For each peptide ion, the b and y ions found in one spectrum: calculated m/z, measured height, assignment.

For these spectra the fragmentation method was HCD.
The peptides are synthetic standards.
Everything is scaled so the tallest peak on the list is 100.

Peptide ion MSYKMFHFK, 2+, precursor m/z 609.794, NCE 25
[147.113:46] y1+
[219.080:30] b2+
[294.181:84] y2+
[382.143:12] b3+
[419.226:13] y6++
[431.240:18] y3+
[463.207:32] b7++
[500.757:84] y7++
[510.238:12] b4+
[536.741:27] b8++
[544.273:100] y8++
[578.309:41] y4+
[641.279:17] b5+
[709.349:86] y5+
[788.347:18] b6+
[837.444:55] y6+
[925.406:74] b7+
[1000.507:53] y7+
[1072.474:44] b8+
[1087.539:47] y8+

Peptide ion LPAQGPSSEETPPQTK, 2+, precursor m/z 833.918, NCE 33
[147.113:13] y1+
[211.144:19] b2+
[248.160:11] y2+
[282.181:11] b3+
[410.240:11] b4+
[467.261:4] b5+
[473.272:15] y4+
[570.325:100] y5+
[600.791:4] y11++
[651.346:4] b7+
[671.372:13] y6+
[777.376:25] y15++
[800.415:6] y7+
[929.457:7] y8+
[1016.490:8] y9+
[1097.511:11] b11+
[1200.574:22] y11+
[1257.596:34] y12+
[1385.654:6] y13+
[1456.691:12] y14+

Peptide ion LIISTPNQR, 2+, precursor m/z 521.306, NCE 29
[175.119:2] y1+
[227.175:55] b2+
[257.640:2] y4++
[303.178:1] y2+
[308.164:4] y5++
[340.259:5] b3+
[351.680:1] y6++
[408.222:3] y7++
[417.220:1] y3+
[427.292:2] b4+
[464.764:1] y8++
[514.273:33] y4+
[615.321:17] y5+
[702.353:70] y6+
[815.437:100] y7+
[928.521:3] y8+

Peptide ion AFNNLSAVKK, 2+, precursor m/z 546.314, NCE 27
[147.113:25] y1+
[219.113:65] b2+
[275.208:30] y2+
[333.156:13] b3+
[374.276:8] y3+
[380.240:3] y7++
[437.261:82] y8++
[445.313:12] y4+
[447.199:13] b4+
[510.795:65] y9++
[532.345:68] y5+
[560.283:15] b5+
[645.429:32] y6+
[647.315:2] b6+
[718.352:3] b7+
[759.472:38] y7+
[817.420:6] b8+
[873.515:100] y8+
[945.515:1] b9+
[1020.584:2] y9+

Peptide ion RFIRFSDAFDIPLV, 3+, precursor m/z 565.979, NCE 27
[118.086:5] y1+
[231.170:2] y2+
[328.223:16] y3+
[461.748:2] b7++
[497.267:1] b8++
[570.801:1] b9++
[628.315:75] b10++
[684.857:100] b11++
[733.383:3] b12++
[789.925:25] b13++

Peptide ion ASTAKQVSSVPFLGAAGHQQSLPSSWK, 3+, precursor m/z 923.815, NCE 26
[147.113:21] y1+
[331.161:30] b4+
[333.192:18] y2+
[587.315:33] b6+
[604.309:74] y5+
[627.815:16] y11++
[686.383:34] b7+
[717.393:18] y6+
[727.363:44] y14++
[773.415:17] b8+
[783.905:16] y15++
[857.439:21] y16++
[905.965:96] y17++
[959.516:44] b10+
[1027.027:20] b21++
[1042.532:100] y20++
[1060.542:19] y9+
[1083.569:25] b22++
[1092.066:40] y21++
[1156.095:50] y22++
[1197.601:19] y10+
[1453.718:24] y14+

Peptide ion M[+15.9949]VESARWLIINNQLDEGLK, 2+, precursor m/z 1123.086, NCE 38
[147.113:100] y1+
[247.111:20] b2+
[260.197:21] y2+
[317.218:90] y3+
[446.261:77] y4+
[551.789:20] b9++
[561.288:47] y5+
[674.372:23] y6+
[690.324:30] b6+
[989.487:31] b8+
[1102.571:33] b9+
[1143.600:25] y10+
[1215.655:23] b10+

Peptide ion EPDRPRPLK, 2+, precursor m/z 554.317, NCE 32
[147.113:3] y1+
[357.250:7] y3+
[376.196:3] b6++
[383.756:44] y6++
[424.722:1] b7++
[441.269:5] y7++
[481.264:31] b8++
[489.796:100] y8++
[498.231:5] b4+
[610.404:12] y5+
[751.385:4] b6+

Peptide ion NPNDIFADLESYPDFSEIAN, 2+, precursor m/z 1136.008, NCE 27
[204.098:19] y2+
[317.182:18] y3+
[441.173:35] b4+
[554.257:36] b5+
[701.325:21] b6+
[892.405:100] y8+
[1000.473:33] b9+
[1055.468:25] y9+
[1129.516:27] b10+
[1379.611:51] b12+